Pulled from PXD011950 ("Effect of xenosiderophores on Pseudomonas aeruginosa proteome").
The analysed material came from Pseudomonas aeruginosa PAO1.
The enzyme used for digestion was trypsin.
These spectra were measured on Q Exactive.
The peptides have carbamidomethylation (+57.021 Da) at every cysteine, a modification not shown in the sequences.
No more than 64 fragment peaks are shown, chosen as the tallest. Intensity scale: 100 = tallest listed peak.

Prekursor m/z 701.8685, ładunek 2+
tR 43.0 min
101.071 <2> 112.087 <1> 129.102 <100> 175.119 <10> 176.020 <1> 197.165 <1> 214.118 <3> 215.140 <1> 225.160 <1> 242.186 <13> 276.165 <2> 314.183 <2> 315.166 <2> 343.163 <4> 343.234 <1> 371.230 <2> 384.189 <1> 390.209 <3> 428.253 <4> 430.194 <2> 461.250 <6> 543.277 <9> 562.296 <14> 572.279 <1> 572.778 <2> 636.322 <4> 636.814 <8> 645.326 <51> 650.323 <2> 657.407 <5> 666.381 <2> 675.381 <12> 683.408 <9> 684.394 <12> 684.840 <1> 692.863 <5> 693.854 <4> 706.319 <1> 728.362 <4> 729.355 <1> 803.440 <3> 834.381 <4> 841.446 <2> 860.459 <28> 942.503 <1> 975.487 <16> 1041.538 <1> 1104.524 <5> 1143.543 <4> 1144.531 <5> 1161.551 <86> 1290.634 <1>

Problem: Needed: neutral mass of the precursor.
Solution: 1401.722 Da = 2 × (m/z − 1.00728).

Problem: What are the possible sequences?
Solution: IKGEDGQLTANTR
Chance of being right: 99%

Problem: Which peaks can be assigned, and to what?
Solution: 1161.551 [y11+], 645.326 [y12++], 860.459 [y8+], 975.487 [y9+], 562.296 [y5+], 242.186 [b2+], 675.381 [y6+], 175.119 [y1+], 543.277 [b5+], 636.814 [y12-NH3++], 461.250 [y4+], 1104.524 [y10+], 692.863 [parent-H2O++], 1144.531 [y11-NH3+], 728.362 [b7+], 428.253 [b4+], 636.322 [y12-H2O++], 1143.543 [y11-H2O+], 390.209 [y3+], 803.440 [y7+], 430.194 [internal KGED], 276.165 [y2+], 841.446 [b8+], 315.166 [internal KGE], 101.071 [Imm-Q], 215.140 [internal LT], 942.503 [b9+], 112.087 [Imm-R-NH3], 572.279 [y11-H2O++], 225.160 [b2-NH3+]

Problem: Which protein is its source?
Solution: DNA-directed RNA polymerase subunit beta' (rpoC, Q9HWC9), residues 556 to 568.

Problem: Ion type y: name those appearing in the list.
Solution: y1, y2, y3, y4, y5, y6, y7, y8, y9, y10, y11 and y12.